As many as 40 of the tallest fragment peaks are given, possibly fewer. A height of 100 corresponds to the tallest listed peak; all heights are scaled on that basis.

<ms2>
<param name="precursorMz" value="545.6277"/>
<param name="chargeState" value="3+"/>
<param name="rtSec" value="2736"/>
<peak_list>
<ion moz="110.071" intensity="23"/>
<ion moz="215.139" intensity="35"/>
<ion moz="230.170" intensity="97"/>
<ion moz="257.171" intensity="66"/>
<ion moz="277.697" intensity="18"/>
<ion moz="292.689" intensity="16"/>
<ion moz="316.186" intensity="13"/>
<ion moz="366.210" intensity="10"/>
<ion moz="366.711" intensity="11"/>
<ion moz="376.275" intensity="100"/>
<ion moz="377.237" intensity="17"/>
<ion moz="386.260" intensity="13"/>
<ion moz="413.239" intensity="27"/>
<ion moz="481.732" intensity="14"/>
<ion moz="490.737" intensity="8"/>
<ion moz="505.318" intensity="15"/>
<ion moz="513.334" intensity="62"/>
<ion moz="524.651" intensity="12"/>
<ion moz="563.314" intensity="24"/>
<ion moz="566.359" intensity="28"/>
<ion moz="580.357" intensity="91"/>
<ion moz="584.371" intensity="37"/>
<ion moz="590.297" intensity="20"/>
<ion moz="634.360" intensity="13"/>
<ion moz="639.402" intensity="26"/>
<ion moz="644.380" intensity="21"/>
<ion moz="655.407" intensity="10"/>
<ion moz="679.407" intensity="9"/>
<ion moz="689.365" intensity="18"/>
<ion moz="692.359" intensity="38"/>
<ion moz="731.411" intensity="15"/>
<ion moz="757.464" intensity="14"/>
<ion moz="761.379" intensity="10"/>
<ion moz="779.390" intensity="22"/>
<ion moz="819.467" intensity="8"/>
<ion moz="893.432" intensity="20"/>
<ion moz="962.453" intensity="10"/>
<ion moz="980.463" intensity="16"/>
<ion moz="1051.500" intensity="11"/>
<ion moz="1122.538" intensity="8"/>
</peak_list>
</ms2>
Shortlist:
1. (+229.16)-FWESNSAAHK(+229.16): 99%
PTMs: a TMT 6/10/11-plex tag on the N-terminus and a TMT 6/10/11-plex tag on K10; Molecular formula: C69[13C]8H113N17[15N]2O20; Bond coverage: 9 of 9; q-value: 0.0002; Neutral mass: 1633.861 Da
Labelled peaks:
376.275 → y1
513.334 → y2
257.171 → y2^2
584.371 → y3
292.689 → y3^2
655.407 → y4
377.237 → b1
563.314 → b2
692.359 → b3
779.390 → b4
893.432 → b5
980.463 → b6
1051.500 → b7
1122.538 → b8
566.359 → y3-H2O
761.379 → b4-H2O
962.453 → b6-H2O
110.071 → Imm-H
230.170 → tag ion

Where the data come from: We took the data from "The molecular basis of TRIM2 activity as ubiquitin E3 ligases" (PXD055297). Organisms in this study: Homo sapiens and Mus musculus. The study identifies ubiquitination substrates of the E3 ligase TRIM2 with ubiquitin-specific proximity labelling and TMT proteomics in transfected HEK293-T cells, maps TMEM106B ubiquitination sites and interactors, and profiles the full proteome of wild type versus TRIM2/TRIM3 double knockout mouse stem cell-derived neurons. Sample conditions: method: TMT isobaric labelling, high pH reversed-phase fractionation, nanoLC-MS/MS DDA; fraction: fraction 3. Proteins were digested with trypsin. Fragmentation mode: HCD.